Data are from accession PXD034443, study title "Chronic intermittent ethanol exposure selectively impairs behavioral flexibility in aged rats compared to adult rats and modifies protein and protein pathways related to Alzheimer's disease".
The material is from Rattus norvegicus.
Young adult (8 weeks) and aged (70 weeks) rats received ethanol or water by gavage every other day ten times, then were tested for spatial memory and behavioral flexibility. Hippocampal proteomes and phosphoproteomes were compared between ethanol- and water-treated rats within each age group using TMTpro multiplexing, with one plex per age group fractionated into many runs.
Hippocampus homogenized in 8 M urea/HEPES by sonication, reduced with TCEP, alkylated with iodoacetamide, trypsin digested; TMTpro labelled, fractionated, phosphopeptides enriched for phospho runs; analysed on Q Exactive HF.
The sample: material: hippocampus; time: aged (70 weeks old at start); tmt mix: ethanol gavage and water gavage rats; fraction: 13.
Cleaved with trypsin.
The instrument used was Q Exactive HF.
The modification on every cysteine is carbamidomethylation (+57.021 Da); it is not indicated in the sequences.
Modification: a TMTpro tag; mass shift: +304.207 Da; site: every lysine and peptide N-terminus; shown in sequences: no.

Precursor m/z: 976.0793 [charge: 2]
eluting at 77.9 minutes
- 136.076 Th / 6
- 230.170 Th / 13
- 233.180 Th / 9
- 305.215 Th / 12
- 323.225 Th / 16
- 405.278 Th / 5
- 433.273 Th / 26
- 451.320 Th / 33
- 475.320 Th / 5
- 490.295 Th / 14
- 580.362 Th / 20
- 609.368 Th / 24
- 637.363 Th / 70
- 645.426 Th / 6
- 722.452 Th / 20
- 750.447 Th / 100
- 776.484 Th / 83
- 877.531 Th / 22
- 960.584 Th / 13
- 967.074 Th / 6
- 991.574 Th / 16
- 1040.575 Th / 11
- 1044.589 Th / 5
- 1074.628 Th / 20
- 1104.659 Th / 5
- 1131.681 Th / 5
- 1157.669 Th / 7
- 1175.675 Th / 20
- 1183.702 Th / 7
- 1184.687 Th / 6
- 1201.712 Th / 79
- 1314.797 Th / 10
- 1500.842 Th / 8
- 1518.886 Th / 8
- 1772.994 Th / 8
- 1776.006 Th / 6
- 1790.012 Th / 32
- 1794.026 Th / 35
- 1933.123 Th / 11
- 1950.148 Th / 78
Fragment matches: y1 at 451.320, y2 at 580.362, y4 at 776.484, y5 at 877.531, y6 at 991.574, y7 at 1104.659, y8 at 1201.712, y9 at 1314.797, y11 at 1518.886, b1 at 433.273, b2 at 490.295, b3 at 637.363, b4 at 750.447, b6 at 960.584, b7 at 1074.628, b8 at 1175.675, b11 at 1500.842, y8-18 at 1183.702, y8-17 at 1184.687, b8-18 at 1157.669, a1 at 405.278, a3 at 609.368, a4 at 722.452, p-18^2+ at 967.074, tag ion at 305.215
Match: QGFLPLNTPVEK
Reliability: near certain
Modifications: only the fixed ones | Molecular formula: C78[13C]14H149N17[15N]4O24 | Monoisotopic mass: 1950.1435 Da | Precursor mass error: +0.3 ppm | Bonds covered: 10 of 11 | Protein match: RIMS-binding protein 2 (Rimbp2, Q9JIR1) | Order taken from the database: P9-V10